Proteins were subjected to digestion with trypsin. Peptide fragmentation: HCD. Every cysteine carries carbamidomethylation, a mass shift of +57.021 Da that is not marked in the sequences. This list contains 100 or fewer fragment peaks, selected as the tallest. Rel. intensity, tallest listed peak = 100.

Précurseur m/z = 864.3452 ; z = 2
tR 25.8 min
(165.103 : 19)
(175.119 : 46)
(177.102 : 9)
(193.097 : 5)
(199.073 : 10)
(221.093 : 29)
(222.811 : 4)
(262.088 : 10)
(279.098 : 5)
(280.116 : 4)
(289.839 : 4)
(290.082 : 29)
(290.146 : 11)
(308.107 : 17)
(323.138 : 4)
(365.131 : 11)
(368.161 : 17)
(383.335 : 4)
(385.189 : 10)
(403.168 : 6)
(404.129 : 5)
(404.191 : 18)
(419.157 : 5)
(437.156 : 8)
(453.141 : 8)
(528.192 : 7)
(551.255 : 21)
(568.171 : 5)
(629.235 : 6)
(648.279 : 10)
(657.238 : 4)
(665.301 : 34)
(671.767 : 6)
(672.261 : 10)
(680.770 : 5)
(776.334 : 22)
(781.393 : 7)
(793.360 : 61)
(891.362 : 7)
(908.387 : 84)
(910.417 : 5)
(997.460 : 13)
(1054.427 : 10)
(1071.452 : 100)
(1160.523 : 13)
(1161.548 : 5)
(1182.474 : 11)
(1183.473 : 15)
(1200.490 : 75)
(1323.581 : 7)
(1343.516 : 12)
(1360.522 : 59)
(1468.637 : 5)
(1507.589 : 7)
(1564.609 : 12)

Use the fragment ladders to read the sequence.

Precursor (2+) at m/z 864.3452: neutral mass 1726.676 Da.

In the y series, reading runs from the C-terminus and begins at water plus a proton (19.018):
y1 175.119: +156.101 = R
y2 290.146: +115.027 = D
y3 404.191: +114.045 = N
y4 551.255: +147.064 = F
y5 665.301: +114.046 = N
y6 793.360: +128.059 = Q
y7 908.387: +115.027 = D
y8 1071.452: +163.065 = Y
y9 1200.490: +129.038 = E
y10 1360.522: +160.032 = C(+57.02)
y11 1507.589: +147.067 = F
y12 1564.609: +57.020 = G
Difference between MH+ and the last y ion: 163.07 = Y

b series (read from the N-terminus; start 1.007, a proton):
b2 221.093: +220.086 = possibly G + Y
b3 368.161: +147.068 = F
b4 528.192: +160.031 = C(+57.02)
b5 657.238: +129.046 = E

The peptide matched here is YGFCEYDQNFNDR; its mass is calculated as 1726.668 Da.

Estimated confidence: secure, 99%
Annotated peaks: 175.119 y_1+, 193.097 a_2+, 221.093 b_2+, 262.088 int. CE-CO, 279.098 int. YD, 290.082 int. CE, 290.146 y_2+, 308.107 int. FC, 365.131 int. GFC, 368.161 b_3+, 404.191 y_3+, 453.141 int. CEY, 528.192 b_4+, 551.255 y_4+, 568.171 int. CEYD, 629.235 a_5+, 648.279 y_5-NH3+, 657.238 b_5+, 665.301 y_5+, 671.767 y_10-H2O++, 680.770 y_10++, 776.334 y_6-NH3+, 793.360 y_6+, 891.362 y_7-NH3+, 908.387 y_7+, 1054.427 y_8-NH3+, 1071.452 y_8+, 1182.474 y_9-H2O+, 1183.473 y_9-NH3+, 1200.490 y_9+, 1360.522 y_10+, 1507.589 y_11+, 1564.609 y_12+